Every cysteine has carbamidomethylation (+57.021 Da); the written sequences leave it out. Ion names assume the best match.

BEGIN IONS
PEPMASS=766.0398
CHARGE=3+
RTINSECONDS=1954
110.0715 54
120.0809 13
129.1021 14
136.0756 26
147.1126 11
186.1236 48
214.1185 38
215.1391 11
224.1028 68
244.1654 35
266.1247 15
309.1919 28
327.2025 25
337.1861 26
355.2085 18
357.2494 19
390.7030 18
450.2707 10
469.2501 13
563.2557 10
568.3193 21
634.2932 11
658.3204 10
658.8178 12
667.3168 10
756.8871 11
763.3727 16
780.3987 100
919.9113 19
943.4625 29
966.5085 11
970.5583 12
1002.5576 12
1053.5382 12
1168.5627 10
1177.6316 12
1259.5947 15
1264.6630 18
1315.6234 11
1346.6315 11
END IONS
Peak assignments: y7 at 780.3987, immonium H at 110.0715, a2 at 186.1236, b2 at 214.1185, y8 at 943.4625, b3-H2O at 309.1919, immonium Y at 136.0756, b3 at 327.2025, y5 at 568.3193, y16-H2O++ at 919.9113, y7++ at 390.7030, y3 at 355.2085, y7-NH3 at 763.3727, y11 at 1259.5947, y1-H2O at 129.1021, y4 at 469.2501, y1 at 147.1126, PDVNHA internal at 634.2932, y12 at 1346.6315, PDVNH internal at 563.2557
Best hit: NVIIW[Oxidation]GNHSSTQYPDVNHAK
Estimated probability: 0.65

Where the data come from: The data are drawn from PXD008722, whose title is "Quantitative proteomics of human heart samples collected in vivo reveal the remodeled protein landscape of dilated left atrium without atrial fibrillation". The sample was prepared from Homo sapiens. Conditions of this sample: material: right atrium biopsy; clinical group: mitral valve regurgitation; fraction: 1. Digestion was done with trypsin. Peptides were fragmented with HCD and the spectra were recorded on Q Exactive.